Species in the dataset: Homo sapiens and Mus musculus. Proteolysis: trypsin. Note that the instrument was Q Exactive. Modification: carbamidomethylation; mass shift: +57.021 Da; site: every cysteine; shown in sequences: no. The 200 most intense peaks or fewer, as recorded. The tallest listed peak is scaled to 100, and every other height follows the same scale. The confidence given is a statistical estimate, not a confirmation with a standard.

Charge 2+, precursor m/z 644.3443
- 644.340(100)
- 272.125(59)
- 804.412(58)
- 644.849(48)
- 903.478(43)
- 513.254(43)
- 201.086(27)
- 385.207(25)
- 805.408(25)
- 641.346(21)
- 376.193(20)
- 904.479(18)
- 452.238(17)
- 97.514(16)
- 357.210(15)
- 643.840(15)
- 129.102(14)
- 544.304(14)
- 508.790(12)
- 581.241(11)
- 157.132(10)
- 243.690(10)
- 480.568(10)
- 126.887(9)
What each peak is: 376.193 -> y_4+, 513.254 -> y_5+, 641.346 -> y_6+, 804.412 -> y_7+, 903.478 -> y_8+, 452.238 -> y_8++, 508.790 -> y_9++, 544.304 -> y_10++, 201.086 -> b_2+, 272.125 -> b_3+, 385.207 -> b_4+, 357.210 -> a_4+, 644.340 -> prec++, 805.408 -> y_7+ iso1, 904.479 -> y_8+ iso1
Peptide call: AEAIVYKHGSGR
Probability: 0.99
Close rivals: none found
Formula: C56H90N18O17 | Monoisotopic mass: 1286.6731 Da | Precursor error: +0.7 ppm | Matched intensity: 78% | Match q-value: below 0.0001 | Source protein: Small ribosomal subunit protein uS9m (MRPS9, P82933) | Residues: 281-292 | Organism: Homo sapiens | Observed mass: 1286.674 Da